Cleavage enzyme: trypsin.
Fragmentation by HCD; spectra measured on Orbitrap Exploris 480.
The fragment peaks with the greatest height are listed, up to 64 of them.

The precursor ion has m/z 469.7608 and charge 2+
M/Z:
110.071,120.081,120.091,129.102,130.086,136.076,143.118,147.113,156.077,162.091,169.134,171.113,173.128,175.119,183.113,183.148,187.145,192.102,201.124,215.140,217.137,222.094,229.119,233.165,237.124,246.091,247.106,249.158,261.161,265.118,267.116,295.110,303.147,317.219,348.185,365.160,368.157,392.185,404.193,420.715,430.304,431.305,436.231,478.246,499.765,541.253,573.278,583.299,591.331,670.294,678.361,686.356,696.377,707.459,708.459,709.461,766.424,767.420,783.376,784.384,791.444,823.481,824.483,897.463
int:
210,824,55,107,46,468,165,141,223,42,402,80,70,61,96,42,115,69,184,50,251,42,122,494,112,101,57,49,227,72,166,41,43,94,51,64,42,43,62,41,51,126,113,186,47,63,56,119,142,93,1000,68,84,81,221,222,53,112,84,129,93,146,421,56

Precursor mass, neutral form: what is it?
First m/z − 1.00728, then × 2: 937.507 Da.

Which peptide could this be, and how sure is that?
1. FLSILCSR - very strong, 99%

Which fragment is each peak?
175.119 y1 +R, 365.160 y3 +CS, 478.246 y4 +L, 591.331 y5 +I, 678.361 y6 +S, 791.444 y7 +L, 261.161 b2 +FL, 233.165 a2, 120.081 imm F

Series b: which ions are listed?
b2.

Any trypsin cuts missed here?
None were missed.

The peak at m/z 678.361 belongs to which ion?
m/z 678.361 is assigned as y6, that is, the last 6 residues (SILCSR), charge 1+.

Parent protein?
Annexin A4 (Anxa4, P97429), residues 193 to 200.